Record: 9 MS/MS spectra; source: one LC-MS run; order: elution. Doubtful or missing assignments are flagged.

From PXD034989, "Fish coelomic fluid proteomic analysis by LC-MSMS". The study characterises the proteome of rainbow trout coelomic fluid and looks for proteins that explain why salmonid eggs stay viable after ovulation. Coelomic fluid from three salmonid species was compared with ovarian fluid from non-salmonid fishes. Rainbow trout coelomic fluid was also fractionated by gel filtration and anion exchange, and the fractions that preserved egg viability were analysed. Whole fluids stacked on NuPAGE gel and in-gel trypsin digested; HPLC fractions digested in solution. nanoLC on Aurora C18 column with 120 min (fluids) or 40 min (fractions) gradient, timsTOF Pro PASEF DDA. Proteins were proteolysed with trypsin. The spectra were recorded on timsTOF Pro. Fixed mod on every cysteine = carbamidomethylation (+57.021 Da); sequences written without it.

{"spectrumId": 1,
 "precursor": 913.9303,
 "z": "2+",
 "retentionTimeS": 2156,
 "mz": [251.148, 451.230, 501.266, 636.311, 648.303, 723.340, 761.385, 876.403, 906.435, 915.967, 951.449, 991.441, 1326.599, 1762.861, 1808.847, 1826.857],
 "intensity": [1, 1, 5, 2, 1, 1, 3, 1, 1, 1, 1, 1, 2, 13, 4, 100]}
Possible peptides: {"HLEAGQSIDDLM(+15.99)PEQK": "strong, 90%"}
Annotation: 501.266 y4, 648.303 y5, 761.385 y6, 876.403 y7, 991.441 y8, 251.148 b2, 451.230 b4, 636.311 b6, 723.340 b7, 951.449 b9, 1326.599 b12, 1826.857 p

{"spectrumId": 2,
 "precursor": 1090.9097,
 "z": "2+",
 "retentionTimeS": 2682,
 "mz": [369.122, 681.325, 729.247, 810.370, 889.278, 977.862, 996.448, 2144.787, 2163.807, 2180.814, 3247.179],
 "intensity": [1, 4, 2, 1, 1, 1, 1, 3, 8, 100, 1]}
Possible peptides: {"EPCGSDTCYDWETCSVSK": "weak, 60%"}
Annotation: 681.325 y6, 810.370 y7, 996.448 y8, 977.862 y16^2, 369.122 b3-18, 729.247 b7-18, 889.278 b8-18, 2180.814 p

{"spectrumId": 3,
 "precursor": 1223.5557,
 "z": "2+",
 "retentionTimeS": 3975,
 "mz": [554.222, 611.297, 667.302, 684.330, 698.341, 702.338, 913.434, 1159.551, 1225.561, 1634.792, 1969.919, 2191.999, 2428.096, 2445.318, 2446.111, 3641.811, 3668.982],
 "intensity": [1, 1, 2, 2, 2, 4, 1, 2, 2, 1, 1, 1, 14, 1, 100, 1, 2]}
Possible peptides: {"QQTGSSLPNPYDNQAFSTESFK": "weak, 60%"}
Annotation: 611.297 y5, 698.341 y6, 1159.551 y21^2, 702.338 b7, 913.434 b9, 684.330 b7-18, 2446.111 p

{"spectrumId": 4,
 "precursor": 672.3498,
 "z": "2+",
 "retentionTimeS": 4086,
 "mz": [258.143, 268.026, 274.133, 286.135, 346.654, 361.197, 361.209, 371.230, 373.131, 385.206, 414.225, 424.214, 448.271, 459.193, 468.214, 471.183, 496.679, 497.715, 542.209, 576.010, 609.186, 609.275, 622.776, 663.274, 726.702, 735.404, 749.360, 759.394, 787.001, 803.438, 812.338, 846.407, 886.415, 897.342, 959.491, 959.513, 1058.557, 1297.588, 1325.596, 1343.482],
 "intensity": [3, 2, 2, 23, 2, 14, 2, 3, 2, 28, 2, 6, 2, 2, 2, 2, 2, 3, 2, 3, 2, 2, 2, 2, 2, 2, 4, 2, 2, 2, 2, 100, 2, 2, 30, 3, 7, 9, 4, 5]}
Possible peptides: {"DAVVIPSSVDWR": "moderate, 70%", "DAVVLPSSVDWR": "very weak, 20%"}
Annotation, taking the likeliest candidate: 361.197 y2, 749.360 y6, 846.407 y7, 959.491 y8, 1058.557 y9, 286.135 b3, 385.206 b4, 459.193 y3-17, 258.143 a3

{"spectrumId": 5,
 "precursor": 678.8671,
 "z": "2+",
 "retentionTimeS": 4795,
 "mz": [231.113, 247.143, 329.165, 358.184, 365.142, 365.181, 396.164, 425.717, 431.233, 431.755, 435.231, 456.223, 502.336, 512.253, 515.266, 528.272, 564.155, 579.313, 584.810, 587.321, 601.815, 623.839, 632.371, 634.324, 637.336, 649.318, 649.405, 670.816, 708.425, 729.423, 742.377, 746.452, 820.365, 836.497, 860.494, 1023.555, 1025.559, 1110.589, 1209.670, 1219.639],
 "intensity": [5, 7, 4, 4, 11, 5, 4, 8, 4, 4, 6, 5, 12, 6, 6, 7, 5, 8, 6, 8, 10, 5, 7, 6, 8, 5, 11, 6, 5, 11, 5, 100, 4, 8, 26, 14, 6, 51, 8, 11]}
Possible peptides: {"FVSYNPFTIIR": "very strong, 99%"}
Annotation: 502.336 y4, 649.405 y5, 746.452 y6, 860.494 y7, 1023.555 y8, 1110.589 y9, 1209.670 y10, 247.143 b2, 632.371 y5-17, 729.423 y6-17, 365.142 internal SYN

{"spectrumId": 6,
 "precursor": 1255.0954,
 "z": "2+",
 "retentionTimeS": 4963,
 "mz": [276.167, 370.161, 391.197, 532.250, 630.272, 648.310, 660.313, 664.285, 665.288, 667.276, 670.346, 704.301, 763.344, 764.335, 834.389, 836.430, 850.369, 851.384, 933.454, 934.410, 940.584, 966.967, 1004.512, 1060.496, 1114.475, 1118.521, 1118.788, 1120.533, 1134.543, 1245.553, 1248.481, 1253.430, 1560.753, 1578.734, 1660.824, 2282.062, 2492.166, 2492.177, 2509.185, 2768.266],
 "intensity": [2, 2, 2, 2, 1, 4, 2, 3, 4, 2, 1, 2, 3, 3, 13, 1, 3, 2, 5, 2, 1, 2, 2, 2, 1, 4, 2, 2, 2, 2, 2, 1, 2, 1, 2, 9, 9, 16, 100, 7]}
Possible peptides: {"NLYWADSVNSQINAVGLDSDATR": "very strong, 99%"}
Annotation: 276.167 y2, 664.285 y6, 834.389 y8, 933.454 y9, 1004.512 y10, 1560.753 y15, 966.967 y19^2, 2282.062 y21, 391.197 b3, 648.310 b5, 763.344 b6, 850.369 b7, 2509.185 p

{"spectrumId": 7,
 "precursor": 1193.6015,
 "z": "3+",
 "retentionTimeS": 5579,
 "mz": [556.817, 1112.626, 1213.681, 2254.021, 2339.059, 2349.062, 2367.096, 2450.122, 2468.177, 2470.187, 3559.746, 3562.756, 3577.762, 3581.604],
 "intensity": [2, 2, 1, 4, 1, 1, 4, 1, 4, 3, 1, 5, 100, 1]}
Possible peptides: {"EFLGQSVDNLHGYFQNGFQAITPIGGQVLEATK": "weak, 60%"}
Annotation: 1112.626 y11, 556.817 y11^2, 1213.681 y12, 2349.062 b21-17, 2450.122 b22-17

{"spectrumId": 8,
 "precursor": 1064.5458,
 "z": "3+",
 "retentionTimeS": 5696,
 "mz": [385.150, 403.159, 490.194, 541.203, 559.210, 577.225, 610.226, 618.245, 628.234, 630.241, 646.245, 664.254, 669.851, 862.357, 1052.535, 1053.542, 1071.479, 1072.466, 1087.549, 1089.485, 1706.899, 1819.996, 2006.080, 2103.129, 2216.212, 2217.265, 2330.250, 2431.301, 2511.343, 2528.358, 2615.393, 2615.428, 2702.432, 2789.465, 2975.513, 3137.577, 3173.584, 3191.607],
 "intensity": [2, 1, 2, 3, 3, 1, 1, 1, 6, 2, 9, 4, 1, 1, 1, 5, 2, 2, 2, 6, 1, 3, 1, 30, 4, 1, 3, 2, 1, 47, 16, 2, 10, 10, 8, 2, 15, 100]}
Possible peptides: {"ESWSSSPTNLPSVLQQIHLPIVDQSICR": "strong, 90%"}
Annotation: 1087.549 y9, 1706.899 y14, 1819.996 y15, 2006.080 y17, 2103.129 y18, 2216.212 y19, 2330.250 y20, 2431.301 y21, 2528.358 y22, 2615.393 y23, 2702.432 y24, 2789.465 y25, 2975.513 y26, 403.159 b3, 490.194 b4, 577.225 b5, 664.254 b6, 862.357 b8, 1089.485 b10, 2511.343 y22-17, 385.150 b3-18, 559.210 b5-18, 646.245 b6-18, 1071.479 b10-18, 1072.466 b10-17, 3191.607 p

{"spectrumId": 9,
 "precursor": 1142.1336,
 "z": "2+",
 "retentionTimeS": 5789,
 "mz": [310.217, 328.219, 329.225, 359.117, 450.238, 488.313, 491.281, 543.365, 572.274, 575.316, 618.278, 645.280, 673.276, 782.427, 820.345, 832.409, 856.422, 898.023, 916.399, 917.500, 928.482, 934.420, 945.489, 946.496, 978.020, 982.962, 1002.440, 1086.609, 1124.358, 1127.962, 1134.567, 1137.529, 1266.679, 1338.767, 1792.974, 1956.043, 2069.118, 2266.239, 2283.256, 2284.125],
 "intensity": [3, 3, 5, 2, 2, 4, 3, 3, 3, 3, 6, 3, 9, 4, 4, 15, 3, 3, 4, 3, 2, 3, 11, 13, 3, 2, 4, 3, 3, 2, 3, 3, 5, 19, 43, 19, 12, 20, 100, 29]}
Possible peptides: {"TLLYPEDIPVGNQELLSLLR": "strong, 90%"}
Annotation: 488.313 y4, 1338.767 y12, 1792.974 y16, 1956.043 y17, 2069.118 y18, 328.219 b3, 491.281 b4, 832.409 b7, 945.489 b8, 310.217 b3-18, 917.500 a8, 2283.256 p, 946.496 b8 iso1